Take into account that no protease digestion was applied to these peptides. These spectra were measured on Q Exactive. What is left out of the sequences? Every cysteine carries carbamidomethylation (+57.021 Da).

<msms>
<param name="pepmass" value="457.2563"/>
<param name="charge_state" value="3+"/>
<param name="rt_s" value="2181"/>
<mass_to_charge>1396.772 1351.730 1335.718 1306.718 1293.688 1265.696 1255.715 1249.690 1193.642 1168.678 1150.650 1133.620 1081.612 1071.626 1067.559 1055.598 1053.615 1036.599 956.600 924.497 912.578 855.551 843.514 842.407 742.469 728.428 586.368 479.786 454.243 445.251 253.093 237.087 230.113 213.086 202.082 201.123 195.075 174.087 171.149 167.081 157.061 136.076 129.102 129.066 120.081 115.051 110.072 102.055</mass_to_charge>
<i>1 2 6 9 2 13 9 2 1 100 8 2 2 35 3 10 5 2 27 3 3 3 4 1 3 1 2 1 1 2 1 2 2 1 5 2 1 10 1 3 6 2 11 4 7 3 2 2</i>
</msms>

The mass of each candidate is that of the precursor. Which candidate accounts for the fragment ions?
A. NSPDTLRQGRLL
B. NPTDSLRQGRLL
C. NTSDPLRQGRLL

A fits best. The counts of b and y ions that match are 8 for A, 4 for B and 4 for C.

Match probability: 0.99
Matched peaks: 586.368 is y5+ | 742.469 is y6+ | 855.551 is y7+ | 956.600 is y8+ | 1071.626 is y9+ | 1168.678 is y10+ | 1255.715 is y11+ | 202.082 is b2+ | 1053.615 is y9-H2O+ | 174.087 is a2+ | 213.086 is int PD